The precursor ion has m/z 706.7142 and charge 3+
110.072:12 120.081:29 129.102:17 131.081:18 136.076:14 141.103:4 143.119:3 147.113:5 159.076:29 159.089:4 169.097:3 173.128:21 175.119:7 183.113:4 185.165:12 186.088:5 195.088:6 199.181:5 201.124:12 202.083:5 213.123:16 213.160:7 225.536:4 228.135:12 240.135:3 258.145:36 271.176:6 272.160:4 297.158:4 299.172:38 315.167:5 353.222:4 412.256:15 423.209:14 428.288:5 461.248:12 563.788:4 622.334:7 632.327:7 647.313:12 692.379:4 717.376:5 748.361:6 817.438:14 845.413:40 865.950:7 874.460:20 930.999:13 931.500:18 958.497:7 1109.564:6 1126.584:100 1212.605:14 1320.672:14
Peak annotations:
imm(H)	110.07
a2	131.08
int PA-CO	141.10
b2	159.08
int PA	169.10
int SL-CO	173.13
y1	175.12
int SL-H2O	183.11
int VL-CO	185.17
int GGA	186.09
int GH	195.09
int SL	201.12
int NS	202.08
int VL	213.16
int LN	228.14
b3-H2O	240.14
b3	258.15
int LNS-H2O	297.16
int LNS	315.17
b4-H2O	353.22
y9(2+)	423.21
y5	461.25
y13(2+)	632.33
y7	647.31
y15(2+)	717.38
y8	748.36
y17(2+)	817.44
y9	845.41
y18-NH3(2+)	865.95
y18(2+)	874.46
y19(2+)	931.00
y19(2+) M+1	931.50
y10	958.50
y12-NH3	1109.56
y12	1126.58
y14	1320.67
Hits: {"SAVLNSLLGHPALPTGEGGATR": "50%", "SAVLNSLIGHPALPTGEGGATR": "50%"}
The I/L forms fit the peaks equally well.

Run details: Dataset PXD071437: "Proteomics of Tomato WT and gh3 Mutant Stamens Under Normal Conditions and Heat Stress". Taxon: Solanum lycopersicum. Sample details: strain: Micro-Tom; material: stamens from 10 mm floral buds. The sample was digested using trypsin. Tandem mass spectra were obtained on Q Exactive.